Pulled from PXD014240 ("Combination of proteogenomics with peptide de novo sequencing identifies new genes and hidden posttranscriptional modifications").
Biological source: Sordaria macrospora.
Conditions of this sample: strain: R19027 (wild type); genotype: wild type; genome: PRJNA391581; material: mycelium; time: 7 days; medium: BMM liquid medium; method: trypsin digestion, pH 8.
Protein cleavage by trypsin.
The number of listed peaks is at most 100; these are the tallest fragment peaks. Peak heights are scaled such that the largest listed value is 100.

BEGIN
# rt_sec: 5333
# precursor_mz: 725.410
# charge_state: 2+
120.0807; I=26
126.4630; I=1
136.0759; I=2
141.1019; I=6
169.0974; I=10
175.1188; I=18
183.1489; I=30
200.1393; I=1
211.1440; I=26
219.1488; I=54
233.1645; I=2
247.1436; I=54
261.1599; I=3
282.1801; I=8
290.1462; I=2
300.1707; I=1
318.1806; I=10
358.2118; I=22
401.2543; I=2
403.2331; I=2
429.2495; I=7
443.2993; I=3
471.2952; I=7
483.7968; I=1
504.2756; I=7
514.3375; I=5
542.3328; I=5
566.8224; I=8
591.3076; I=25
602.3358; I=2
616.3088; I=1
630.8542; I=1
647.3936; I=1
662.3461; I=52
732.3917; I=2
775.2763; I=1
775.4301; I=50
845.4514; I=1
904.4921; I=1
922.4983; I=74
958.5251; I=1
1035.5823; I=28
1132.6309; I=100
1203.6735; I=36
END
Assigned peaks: 175.1188 is y1 +R | 290.1462 is y2 +D | 403.2331 is y3 +L | 504.2756 is y4 +T | 591.3076 is y5 +S | 662.3461 is y6 +A | 775.4301 is y7 +L | 922.4983 is y8 +F | 1035.5823 is y9 +L | 1132.6309 is y10 +P | 566.8224 is y10++ | 1203.6735 is y11 +A | 602.3358 is y11++ | 247.1436 is b2 +FV | 318.1806 is b3 +A | 904.4921 is y8-H2O | 300.1707 is b3-H2O | 219.1488 is a2 | 141.1019 is int. AP-CO | 169.0974 is int. AP | 183.1489 is int. PL-CO | 211.1440 is int. PL | 233.1645 is int. LF-CO | 261.1599 is int. LF | 282.1801 is int. APL | 358.2118 is int. PLF | 429.2495 is int. APLF | 471.2952 is int. PLFL | 542.3328 is int. PLFLA | 120.0807 is Imm-F
ID: FVAPLFLASTLDR
Posterior probability: 99%
Molecular formula: C69H108N16O18; Bonds covered: 11 of 12; Source protein: Uncharacterized protein (SMACR_12071, A0A8S8ZY69); Location: 347-359; Measured neutral mass: 1448.805 Da; Specificity: one end was not made by the enzyme